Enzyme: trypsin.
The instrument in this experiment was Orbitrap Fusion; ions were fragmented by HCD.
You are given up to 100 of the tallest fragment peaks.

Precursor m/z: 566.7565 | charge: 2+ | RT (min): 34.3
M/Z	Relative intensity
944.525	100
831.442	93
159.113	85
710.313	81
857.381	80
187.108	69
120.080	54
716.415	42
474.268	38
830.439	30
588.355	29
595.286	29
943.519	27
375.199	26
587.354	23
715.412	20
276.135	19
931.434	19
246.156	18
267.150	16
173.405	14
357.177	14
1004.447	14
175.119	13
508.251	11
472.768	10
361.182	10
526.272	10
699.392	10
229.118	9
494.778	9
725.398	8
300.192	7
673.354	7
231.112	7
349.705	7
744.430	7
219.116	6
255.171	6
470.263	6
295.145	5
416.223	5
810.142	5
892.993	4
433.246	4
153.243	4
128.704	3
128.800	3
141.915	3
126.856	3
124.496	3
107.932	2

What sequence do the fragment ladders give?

Precursor m/z = 566.7565, charge = 2+, neutral mass = 1131.498 Da.

Starting from water plus a proton (19.018), the y series reads from the C-terminus:
y1 175.119: +156.101 = R
y? 361.182: +186.063 = a gap (could be W, or A + D, or E + G, in either order)
y? 508.251: +147.069 = F
y? 595.286: +87.035 = S
y? 710.313: +115.027 = D
y? 857.381: +147.068 = F
y? 1004.447: +147.066 = F
Between the last y ion and the whole peptide (MH+): 128.06 = a gap (could be Q, or A + G, in either order)

Reading, N- to C-terminus: <128.06>FFDSF<186.063>R (unresolved stretches are given as masses).

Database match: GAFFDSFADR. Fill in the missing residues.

128.06 Da is GA, whose residues add up to 128.059.
186.063 Da is AD, whose residues add up to 186.064.
The peptide's calculated mass is 1131.499 Da.

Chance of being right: 99%
Peak annotations: 175.119: y_1 | 361.182: y_3 | 508.251: y_4 | 595.286: y_5 | 710.313: y_6 | 857.381: y_7 | 1004.447: y_8 | 276.135: b_3 | 120.080: imm(F)
Likely interfering peptide: SVLDQLVEAR (2+), giving 187.108: b_2 | 246.156: y_2 | 300.192: b_3 | 375.199: y_3 | 474.268: y_4 | 587.354: y_5 | 715.412: y_6 | 830.439: y_7 | 943.519: y_8